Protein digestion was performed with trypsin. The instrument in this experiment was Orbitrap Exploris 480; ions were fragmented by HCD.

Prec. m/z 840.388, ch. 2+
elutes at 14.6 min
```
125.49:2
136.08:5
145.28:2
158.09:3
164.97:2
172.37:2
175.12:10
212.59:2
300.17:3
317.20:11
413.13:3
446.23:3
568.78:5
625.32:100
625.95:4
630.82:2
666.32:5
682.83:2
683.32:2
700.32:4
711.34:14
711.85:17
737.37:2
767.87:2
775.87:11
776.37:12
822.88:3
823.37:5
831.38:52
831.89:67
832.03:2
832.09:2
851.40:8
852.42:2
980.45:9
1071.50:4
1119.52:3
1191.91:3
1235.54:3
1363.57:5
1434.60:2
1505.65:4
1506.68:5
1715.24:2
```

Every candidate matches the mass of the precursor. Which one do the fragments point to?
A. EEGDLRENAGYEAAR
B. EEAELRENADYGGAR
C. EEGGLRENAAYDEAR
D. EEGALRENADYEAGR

A, sequence EEGDLRENAGYEAAR. Totals of matched b and y ions: 16 for A, 6 for B, 6 for C and 5 for D.

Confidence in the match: 99%
Peak identities: 136.08: imm Y | 158.09: y1-NH3 | 175.12: y1 | 300.17: y3-NH3 | 317.20: y3 | 413.13: b4-H2O | 446.23: y4 | 568.78: y10 2+ | 625.32: y11 2+ | 666.32: y6 | 682.83: y12 2+ | 700.32: b6 | 711.34: y13 2+ | 711.85: y13 2+ M+1 | 737.37: y7 | 775.87: y14 2+ | 776.37: y14 2+ M+1 | 831.38: precursor-H2O 2+ | 831.89: precursor-NH3 2+ | 851.40: y8 | 980.45: y9 | 1119.52: y10-NH3 | 1363.57: b12 | 1434.60: b13 | 1505.65: b14